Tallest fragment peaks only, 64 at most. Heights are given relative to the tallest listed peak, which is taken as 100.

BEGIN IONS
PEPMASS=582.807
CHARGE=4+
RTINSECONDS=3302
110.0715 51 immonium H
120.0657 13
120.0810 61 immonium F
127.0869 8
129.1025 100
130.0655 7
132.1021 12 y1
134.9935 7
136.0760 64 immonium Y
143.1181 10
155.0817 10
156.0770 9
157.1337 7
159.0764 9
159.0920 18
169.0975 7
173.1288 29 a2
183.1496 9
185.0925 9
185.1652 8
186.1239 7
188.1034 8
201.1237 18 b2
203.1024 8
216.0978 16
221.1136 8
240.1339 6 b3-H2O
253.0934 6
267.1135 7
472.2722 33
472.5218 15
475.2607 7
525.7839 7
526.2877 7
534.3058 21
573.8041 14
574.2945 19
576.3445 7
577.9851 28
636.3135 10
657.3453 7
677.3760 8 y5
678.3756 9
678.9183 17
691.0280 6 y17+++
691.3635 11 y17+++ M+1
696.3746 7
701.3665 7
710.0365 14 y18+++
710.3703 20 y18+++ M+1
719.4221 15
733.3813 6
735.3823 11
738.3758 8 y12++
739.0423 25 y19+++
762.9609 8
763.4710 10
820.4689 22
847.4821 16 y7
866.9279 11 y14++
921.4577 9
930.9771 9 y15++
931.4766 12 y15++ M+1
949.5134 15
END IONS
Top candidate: LSGPLKEQYAQEHGLNFQRL (0.90)
Molecular formula: C104H162N30O31 | Calculated mass: 2327.2022 Da | Bonds covered: 9 of 19 | Source protein: Phosphomevalonate kinase (PMVK, Q15126) | Position in protein: 43-62 | Measured neutral mass: 2327.199 Da | Residues the ladder does not order: P4-L5, E7-Q8, Y9-H13, G14-L15, N16-R19

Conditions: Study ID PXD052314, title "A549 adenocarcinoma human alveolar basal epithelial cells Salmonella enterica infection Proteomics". The study's record names Escherichia coli and Homo sapiens. The samples were not digested with a protease. Note that the data were acquired on Orbitrap Exploris 480 with HCD fragmentation.